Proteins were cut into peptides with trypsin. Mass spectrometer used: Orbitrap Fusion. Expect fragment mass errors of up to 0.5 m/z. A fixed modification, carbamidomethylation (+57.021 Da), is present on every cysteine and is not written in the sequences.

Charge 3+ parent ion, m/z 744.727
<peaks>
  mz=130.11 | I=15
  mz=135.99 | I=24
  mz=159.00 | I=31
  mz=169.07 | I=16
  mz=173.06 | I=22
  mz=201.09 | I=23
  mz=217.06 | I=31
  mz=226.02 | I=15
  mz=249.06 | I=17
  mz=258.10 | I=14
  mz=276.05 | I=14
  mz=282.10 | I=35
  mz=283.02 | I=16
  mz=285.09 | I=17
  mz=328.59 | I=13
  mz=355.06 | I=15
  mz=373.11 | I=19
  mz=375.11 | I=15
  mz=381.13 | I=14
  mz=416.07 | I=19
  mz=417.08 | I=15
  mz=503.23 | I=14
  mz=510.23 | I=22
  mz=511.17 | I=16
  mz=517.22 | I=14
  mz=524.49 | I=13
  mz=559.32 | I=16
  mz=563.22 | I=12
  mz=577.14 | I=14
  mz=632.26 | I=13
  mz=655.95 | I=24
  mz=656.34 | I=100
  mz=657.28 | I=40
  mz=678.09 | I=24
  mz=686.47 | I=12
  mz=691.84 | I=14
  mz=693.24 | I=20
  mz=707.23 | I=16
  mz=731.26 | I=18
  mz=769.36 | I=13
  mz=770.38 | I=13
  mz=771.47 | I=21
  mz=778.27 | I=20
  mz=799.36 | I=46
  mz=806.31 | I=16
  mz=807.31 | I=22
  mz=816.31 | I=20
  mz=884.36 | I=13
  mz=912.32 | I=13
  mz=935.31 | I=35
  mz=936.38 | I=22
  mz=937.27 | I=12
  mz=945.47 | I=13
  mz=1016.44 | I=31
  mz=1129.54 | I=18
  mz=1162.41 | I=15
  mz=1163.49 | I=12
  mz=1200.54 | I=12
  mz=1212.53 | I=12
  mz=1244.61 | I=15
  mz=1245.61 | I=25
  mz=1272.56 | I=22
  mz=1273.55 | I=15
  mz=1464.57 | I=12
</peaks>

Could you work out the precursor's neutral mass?
The calculation (m/z − 1.00728) × 3 returns 2231.159 Da.

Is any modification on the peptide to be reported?
No.

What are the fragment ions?
656.34: y6+
657.28: y6+ isotope
935.31: b8+
159.00: Imm-W
936.38: b8+ isotope
693.24: b6+
559.32: y5+
806.31: b7+
375.11: y3+
1162.41: b11+
276.05: y2+
258.10: y2-H2O+
769.36: y7+
328.59: y6++
884.36: y8+
1163.49: b11+ isotope

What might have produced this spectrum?
- VNNLDHLEIGGWDIPALVEK (prob. 99%)

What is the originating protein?
Diaminopimelate decarboxylase (lysA, Q112C4), residues 39 to 58.